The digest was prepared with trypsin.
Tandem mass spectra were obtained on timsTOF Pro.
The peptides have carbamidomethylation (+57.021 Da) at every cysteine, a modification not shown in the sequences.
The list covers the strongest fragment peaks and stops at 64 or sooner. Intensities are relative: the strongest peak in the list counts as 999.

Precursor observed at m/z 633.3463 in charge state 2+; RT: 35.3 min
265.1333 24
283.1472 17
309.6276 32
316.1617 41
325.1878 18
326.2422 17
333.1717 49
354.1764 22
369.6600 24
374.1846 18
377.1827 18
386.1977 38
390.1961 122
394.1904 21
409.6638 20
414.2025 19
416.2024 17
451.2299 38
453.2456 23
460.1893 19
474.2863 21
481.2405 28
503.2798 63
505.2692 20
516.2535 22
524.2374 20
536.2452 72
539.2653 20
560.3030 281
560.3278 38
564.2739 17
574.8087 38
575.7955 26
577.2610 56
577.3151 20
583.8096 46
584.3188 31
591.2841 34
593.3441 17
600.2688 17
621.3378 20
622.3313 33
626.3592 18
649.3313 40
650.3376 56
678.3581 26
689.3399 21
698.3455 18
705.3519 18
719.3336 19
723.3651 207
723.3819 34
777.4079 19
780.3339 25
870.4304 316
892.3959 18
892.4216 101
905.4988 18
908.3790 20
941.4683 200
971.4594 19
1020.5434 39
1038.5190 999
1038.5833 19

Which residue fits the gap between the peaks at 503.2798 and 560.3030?
Observed difference: 57.0232. Matching residue: glycine (G). Residue mass: 57.0215.

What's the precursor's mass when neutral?
1264.678 Da, which is the difference m/z − 1.00728 multiplied by 2.

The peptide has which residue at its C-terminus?
K = lysine.

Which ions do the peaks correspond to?
PAF internal = 316.1617, y3 = 333.1717, y4 = 390.1961, FYGL internal = 481.2405, y5 = 503.2798, PAFYG internal = 536.2452, y6 = 560.3030, y11-H2O²⁺ = 574.8087, y11²⁺ = 583.8096, PAFYGL internal = 649.3313, y7-H2O = 705.3519, y7 = 723.3651, y8 = 870.4304, y9 = 941.4683, y10 = 1038.5190

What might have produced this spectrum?
1. VKPAFYGLGADK (0.99)

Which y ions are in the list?
y3, y4, y5, y6, y7, y8, y9, y10 and y11.

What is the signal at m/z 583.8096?
It is y11²⁺ at m/z 583.8096: the last 11 residues (KPAFYGLGADK), charge 2+.

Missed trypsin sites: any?
Missed sites: 0.

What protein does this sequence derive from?
Zona pellucida sperm-binding protein 3 (si:ch211-67f13.7, A0A8C9X1A7, Sander lucioperca), residues 117 to 128.